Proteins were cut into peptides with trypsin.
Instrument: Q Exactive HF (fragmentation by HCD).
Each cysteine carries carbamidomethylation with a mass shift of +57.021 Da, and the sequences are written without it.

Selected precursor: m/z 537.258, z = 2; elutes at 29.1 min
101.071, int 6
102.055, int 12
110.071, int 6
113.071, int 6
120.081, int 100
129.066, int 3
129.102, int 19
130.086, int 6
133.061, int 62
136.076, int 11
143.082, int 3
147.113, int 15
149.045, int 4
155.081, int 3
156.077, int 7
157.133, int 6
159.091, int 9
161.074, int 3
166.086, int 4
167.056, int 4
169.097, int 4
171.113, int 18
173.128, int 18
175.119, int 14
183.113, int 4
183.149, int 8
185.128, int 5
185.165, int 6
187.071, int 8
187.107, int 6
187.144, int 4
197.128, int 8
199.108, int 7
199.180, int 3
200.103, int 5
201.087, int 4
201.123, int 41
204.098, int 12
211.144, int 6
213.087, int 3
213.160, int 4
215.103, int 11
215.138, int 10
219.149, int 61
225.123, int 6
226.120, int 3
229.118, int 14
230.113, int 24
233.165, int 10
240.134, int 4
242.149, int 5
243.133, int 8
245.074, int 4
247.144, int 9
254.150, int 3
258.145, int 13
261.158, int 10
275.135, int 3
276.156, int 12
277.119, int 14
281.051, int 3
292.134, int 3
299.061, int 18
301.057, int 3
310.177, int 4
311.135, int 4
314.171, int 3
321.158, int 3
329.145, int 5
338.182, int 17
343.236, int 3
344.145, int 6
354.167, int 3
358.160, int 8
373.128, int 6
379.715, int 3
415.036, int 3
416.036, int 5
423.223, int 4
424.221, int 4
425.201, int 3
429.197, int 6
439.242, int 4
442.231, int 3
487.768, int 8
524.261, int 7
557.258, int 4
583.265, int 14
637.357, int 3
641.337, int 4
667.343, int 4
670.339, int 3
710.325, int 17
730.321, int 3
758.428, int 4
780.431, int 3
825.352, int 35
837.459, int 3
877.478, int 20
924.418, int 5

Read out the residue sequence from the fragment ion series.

The precursor at m/z 537.258 with charge 2+ has a neutral mass of 1072.501 Da.

y series, reading in from the C-terminus, initial value water plus a proton (19.018):
y1 133.061: +114.043 = N
y2 204.098: +71.037 = A
y3 275.135: +71.037 = A
MH+ - last y ion: 798.37 = a gap of unknown composition

With a proton (1.007) as the starting point, the b ladder from the N-terminus reads:
b2 229.118: +228.111 = possibly D + L/I, or E + V, or M + P (order not shown)
b3 358.160: +129.042 = E
b4 429.197: +71.037 = A
b5 557.258: +128.061 = Q
b6 670.339: +113.081 = L/I

Given the precursor mass, the b ion at 670.339 and the y ion at 275.135 break bonds that are 129.04 apart: E

Result: [gap 228.111]EAQLEAAN, incomplete where a mass is shown. L = Leu or Ile.

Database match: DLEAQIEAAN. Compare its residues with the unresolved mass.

- DL: calculated 228.111, observed 228.111
The whole peptide comes to 1072.504 Da, against 1072.501 measured.

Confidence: 99%
Assigned peaks:
- 133.061: y1
- 201.123: a2
- 229.118: b2
- 102.055: imm(E)
- 204.098: y2
- 187.071: y2-17
- 358.160: b3
- 429.197: b4
- 101.071: imm(Q)
- 557.258: b5
- 275.135: y3
- 670.339: b6